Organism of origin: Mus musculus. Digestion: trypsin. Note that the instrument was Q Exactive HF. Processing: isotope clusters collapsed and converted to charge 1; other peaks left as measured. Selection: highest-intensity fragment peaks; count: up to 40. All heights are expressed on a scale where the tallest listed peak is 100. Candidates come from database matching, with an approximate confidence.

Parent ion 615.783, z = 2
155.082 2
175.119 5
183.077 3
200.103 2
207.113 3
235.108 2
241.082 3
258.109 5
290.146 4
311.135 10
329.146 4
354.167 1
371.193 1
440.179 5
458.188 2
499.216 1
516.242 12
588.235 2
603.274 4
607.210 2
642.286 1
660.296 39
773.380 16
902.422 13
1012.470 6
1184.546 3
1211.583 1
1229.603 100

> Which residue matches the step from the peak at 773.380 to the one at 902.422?
Observed difference: 129.042. Matching residue: glutamate (E). Residue mass: 129.043.

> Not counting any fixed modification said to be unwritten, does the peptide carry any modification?
No.

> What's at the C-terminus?
Arginine, i.e. R.

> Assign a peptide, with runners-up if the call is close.
EAQELGSPEDR (0.99)

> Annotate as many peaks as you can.
660.296	y6+
773.380	y7+
902.422	y8+
516.242	y4+
311.135	b3-H2O+
1012.470	y9-H2O+
258.109	int(QE)
440.179	b4-H2O+
175.119	y1+
603.274	y5+
329.146	b3+
290.146	y2+
183.077	b2-H2O+
458.188	b4+
200.103	int(AQ)
499.216	y4-NH3+
371.193	int(QEL)
642.286	y6-H2O+

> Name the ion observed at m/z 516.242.
Ion y4+ is the peak at m/z 516.242: the last 4 residues (PEDR), charge 1+.

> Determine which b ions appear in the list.
b3 and b4.

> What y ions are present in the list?
y1, y2, y4, y5, y6, y7 and y8.